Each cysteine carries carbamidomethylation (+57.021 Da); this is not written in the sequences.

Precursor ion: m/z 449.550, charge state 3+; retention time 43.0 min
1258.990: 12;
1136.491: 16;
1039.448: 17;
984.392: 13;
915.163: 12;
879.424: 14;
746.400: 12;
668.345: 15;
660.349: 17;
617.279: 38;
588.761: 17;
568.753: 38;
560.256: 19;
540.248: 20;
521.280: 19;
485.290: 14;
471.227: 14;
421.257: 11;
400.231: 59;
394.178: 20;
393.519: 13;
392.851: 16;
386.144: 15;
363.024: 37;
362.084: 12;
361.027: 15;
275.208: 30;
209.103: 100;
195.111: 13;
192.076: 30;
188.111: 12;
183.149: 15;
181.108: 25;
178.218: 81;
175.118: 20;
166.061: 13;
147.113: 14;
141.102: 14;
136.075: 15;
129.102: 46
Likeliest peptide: IPPCGWK[+114.0429]CSK (secure)
Modified residues: a diglycine remnant of ubiquitin on K7 | Theoretical neutral mass: 1345.6271 Da | Share of listed intensity explained: 23% | Bond coverage: 6 of 9 | Organism: Homo sapiens
Identified fragments:
- 129.102: y1-H2O
- 147.113: y1
- 183.149: a2
- 394.178: y3
- 568.753: y8(2+)
- 617.279: y9(2+)
- 879.424: y6
- 1039.448: y7
- 1136.491: y8

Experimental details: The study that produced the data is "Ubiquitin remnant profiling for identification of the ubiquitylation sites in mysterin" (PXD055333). This one is from Homo sapiens. Conditions of this sample: strain: HEK293T; material: cells; extract: K-ε-GG ubiquitin remnant peptide enrichment. Protease: trypsin. The fragmentation method was HCD, and the measurements were made on Orbitrap Fusion Lumos.